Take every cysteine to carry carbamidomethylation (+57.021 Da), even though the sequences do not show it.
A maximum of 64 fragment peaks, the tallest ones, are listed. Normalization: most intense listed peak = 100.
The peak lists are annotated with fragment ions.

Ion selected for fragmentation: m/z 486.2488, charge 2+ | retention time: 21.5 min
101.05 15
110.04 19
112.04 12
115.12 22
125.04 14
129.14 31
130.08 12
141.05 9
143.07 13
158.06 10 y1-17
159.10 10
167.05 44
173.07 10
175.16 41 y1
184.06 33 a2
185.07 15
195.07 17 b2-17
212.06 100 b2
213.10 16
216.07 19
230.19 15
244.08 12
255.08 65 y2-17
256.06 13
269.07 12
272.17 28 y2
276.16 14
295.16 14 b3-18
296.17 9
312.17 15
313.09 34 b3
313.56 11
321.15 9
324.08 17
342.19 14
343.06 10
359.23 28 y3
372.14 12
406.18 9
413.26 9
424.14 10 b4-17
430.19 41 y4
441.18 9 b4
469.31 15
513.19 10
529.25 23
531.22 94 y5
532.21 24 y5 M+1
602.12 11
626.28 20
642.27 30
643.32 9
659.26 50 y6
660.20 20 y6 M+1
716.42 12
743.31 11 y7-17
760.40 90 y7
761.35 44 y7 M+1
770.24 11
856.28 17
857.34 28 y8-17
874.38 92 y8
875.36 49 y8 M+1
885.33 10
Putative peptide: PNTQTASPR
Est. probability: 99%
Mods: none | Formula: C39H66N14O15 | Theoretical neutral mass: 970.4832 Da | Precursor mass error: -0.2 ppm | Share of listed intensity explained: 61% | Bonds covered: 8 of 8 | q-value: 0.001 | Observed mass: 970.483 Da | Peptide ends: one end was not made by the enzyme

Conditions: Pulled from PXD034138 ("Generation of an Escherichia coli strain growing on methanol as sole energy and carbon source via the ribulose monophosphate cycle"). The sample under study is from Escherichia coli. Conditions of this sample: material: cells. Digestion enzyme: trypsin. Acquired on Orbitrap Fusion Lumos. Low-resolution MS/MS; allow 0.5 m/z on fragment masses.